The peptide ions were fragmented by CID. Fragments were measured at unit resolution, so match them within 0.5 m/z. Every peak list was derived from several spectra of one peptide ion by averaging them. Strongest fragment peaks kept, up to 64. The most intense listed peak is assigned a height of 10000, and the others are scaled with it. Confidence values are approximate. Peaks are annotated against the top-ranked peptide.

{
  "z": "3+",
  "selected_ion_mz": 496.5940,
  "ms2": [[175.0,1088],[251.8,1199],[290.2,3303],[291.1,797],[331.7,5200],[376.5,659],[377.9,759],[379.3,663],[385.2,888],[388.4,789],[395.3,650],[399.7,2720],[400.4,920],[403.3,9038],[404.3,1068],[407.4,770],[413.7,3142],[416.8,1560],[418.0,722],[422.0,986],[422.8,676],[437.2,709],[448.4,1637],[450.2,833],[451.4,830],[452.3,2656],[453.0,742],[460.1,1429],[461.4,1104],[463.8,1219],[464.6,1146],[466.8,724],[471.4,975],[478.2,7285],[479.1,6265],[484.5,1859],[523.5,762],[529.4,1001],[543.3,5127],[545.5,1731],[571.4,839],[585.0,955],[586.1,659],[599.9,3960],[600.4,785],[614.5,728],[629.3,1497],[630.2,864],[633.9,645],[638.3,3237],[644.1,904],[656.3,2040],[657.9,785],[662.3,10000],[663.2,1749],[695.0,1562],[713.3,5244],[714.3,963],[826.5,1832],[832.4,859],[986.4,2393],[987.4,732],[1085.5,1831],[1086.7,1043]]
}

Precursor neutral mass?
1486.760 Da, calculated as (m/z − 1.00728) × 3.

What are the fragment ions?
y5	662.3
y3	403.3
b7	713.3
y5(2+)	331.7
b10(2+)	543.3
b11(2+)	599.9
y2	290.2
y11(2+)	638.3
b8(2+)	413.7
y8(2+)	452.3
b9	986.4
b6	656.3
b8	826.5
b10	1085.5
y5 M+1	663.2
y9(2+)	545.5
y12(2+)	695.0
y7(2+)	416.8
y11-H2O(2+)	629.3
y4(2+)	251.8
y1	175.0
y3 M+1	404.3
b10 M+1	1086.7
b7 M+1	714.3
y3-H2O	385.2
y7	832.4
y6(2+)	388.4
b9 M+1	987.4
y6-H2O(2+)	379.3

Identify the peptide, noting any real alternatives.
VLGEWAGLC(cam)VLDR
ID confidence: high
Other possibilities: none

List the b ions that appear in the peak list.
b6, b7, b8, b9, b10 and b11.